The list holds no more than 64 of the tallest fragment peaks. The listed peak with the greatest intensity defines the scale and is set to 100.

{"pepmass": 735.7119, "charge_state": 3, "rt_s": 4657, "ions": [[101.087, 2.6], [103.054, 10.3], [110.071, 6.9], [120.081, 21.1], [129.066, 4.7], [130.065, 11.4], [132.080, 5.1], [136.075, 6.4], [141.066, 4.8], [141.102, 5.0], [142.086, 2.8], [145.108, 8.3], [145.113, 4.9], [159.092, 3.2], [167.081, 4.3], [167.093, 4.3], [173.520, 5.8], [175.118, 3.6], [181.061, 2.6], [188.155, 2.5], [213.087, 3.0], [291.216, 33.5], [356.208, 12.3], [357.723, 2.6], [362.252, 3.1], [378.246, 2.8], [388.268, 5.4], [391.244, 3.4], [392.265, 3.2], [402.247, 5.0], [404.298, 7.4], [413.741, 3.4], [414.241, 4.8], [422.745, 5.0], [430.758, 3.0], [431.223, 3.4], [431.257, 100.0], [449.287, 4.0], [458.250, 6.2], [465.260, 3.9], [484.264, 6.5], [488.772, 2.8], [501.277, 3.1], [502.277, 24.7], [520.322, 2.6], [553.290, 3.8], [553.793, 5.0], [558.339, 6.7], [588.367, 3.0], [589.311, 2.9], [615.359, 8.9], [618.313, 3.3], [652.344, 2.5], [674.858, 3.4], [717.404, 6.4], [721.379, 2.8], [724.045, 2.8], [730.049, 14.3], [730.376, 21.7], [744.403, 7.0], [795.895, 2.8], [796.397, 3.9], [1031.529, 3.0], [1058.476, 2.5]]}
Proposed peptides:
1) (itraq4)-AGTQIENIEEDFRN(-nh3)GLK(itraq4) | 70%
Measured neutral mass: 2204.114 Da
Fragment ions: 291.216 y1, 404.298 y2, 558.339 y4, 357.723 y5++, 431.257 y6++, 488.772 y7++, 553.290 y8++, 795.895 y12++, 502.277 b4, 615.359 b5, 744.403 b6, 422.745 y6-NH3++, 356.208 b3-H2O, 484.264 b4-H2O, 188.155 a1, 730.049 prec-NH3+++, 120.081 Imm-F, 145.108 intact tag, 553.793 y8++ isotope, 796.397 y12++ isotope

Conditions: The sample was taken from Homo sapiens. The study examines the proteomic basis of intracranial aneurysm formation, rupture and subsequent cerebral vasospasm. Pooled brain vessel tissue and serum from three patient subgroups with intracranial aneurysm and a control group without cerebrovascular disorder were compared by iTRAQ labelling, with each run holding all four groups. Recorded for this sample: material: brain vessel tissue; groups in itraq mix: control and three intracranial aneurysm subgroups (pooled). Protease used: trypsin. How were the spectra acquired? On LTQ Orbitrap, using HCD.